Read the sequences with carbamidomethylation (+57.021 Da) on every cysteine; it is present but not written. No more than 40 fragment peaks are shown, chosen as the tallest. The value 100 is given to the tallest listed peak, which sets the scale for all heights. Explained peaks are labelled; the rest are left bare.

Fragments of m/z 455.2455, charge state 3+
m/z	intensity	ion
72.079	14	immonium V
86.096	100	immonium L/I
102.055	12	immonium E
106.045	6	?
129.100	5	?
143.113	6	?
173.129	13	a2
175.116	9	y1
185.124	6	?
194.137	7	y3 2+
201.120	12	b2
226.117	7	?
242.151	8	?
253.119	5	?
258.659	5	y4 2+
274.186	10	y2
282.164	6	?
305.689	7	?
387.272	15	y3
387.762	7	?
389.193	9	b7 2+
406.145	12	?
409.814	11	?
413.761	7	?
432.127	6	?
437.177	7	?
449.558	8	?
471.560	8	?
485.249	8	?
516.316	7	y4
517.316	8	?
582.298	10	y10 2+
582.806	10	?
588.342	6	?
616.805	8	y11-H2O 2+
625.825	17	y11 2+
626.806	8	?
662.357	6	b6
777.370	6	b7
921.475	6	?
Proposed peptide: LSDKFADAEIVR (99%)
Share of listed intensity explained: 61%; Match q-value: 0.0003; Precursor neutral mass: 1362.715 Da; Residues whose order the peaks leave open: D3-A6

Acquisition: Source organism: Morus alba. Sample conditions: material: suspension culture cells; extract: total protein, phenol extraction, tryptic digest; treatment: control (unelicited); time: 72 h. Digest: trypsin. For these measurements the instrument was 6550 iFunnel Q-TOF LC/MS and fragmentation was done by CID.